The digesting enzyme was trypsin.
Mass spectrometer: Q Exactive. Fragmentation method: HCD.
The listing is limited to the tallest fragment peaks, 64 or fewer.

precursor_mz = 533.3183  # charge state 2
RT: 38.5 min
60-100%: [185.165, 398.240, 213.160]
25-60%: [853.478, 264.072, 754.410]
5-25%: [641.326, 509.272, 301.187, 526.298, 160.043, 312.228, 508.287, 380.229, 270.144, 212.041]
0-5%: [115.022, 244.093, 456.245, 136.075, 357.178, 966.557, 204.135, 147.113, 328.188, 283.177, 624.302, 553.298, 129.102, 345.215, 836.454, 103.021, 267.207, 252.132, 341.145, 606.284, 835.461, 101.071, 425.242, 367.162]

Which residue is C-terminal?
Lysine (K).

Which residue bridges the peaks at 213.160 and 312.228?
Difference 99.068, in line with valine (V) (residue mass 99.068).

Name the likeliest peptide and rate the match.
VIVLDQPPGK (99%)

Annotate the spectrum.
y1 at 147.113 | y2 at 204.135 | y3 at 301.187 | y4 at 398.240 | y5 at 526.298 | y6 at 641.326 | y7 at 754.410 | y8 at 853.478 | y9 at 966.557 | b2 at 213.160 | b3 at 312.228 | y1-18 at 129.102 | y3-18 at 283.177 | y4-18 at 380.229 | y5-17 at 509.272 | y6-17 at 624.302 | y8-18 at 835.461 | y8-17 at 836.454 | a2 at 185.165 | DQ internal at 244.093 | PPG internal at 252.132 | VLD internal at 328.188 | DQP internal at 341.145 | LDQ internal at 357.178 | VLDQ internal at 456.245 | Q immonium at 101.071

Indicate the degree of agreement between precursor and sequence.
By calculation the m/z is 533.3188, which means an error of -0.9 ppm.

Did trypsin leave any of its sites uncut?
Zero missed sites.

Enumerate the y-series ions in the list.
y1, y2, y3, y4, y5, y6, y7, y8 and y9.